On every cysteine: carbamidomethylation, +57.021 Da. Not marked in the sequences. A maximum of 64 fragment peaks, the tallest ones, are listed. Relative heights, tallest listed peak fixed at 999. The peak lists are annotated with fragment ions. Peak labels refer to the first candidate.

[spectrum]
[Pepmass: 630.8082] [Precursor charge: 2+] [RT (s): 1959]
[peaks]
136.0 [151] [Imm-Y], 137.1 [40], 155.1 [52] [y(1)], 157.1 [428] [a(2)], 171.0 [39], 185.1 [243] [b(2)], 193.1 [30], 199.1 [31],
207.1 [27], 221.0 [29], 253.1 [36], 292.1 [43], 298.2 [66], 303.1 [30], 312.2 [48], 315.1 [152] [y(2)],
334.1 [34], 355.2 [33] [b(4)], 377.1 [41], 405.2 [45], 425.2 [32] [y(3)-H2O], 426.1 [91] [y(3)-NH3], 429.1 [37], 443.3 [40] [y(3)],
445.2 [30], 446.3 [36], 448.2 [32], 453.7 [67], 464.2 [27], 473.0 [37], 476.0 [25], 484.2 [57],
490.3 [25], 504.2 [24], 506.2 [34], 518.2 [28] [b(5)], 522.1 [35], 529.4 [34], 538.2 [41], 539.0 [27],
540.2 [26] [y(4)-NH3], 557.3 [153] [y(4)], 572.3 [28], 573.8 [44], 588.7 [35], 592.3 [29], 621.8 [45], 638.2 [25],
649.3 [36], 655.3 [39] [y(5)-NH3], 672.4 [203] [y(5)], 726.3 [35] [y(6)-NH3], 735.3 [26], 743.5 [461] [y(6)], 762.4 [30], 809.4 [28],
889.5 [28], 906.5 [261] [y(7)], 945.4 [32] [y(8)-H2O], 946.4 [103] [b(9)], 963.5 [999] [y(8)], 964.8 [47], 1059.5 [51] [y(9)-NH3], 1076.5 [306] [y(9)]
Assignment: ALLGYADNQCK[Label:13C(6)15N(2)]
Estimated probability: 99%
Modified residues: a heavy SILAC label on K11
Formula: C47[13C]6H85N13[15N]2O18S
Error: -3.3 ppm
Bond coverage: 9 of 10
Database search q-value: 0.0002

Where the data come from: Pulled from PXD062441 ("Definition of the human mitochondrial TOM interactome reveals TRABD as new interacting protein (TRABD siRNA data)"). Sample source (organism): Homo sapiens. The sample: strain: HEK293 Flp-In T-REx; material: whole cell lysate; medium: SILAC DMEM high glucose with 10% dialyzed FBS; time: 72 h after siRNA transfection; silac mix: TRABD siRNA versus non-targeting siRNA. Peptides were generated by digestion with trypsin. Which instrument and fragmentation? Orbitrap Ascend and HCD. Fragment masses are of low resolution, good to about 0.5 m/z.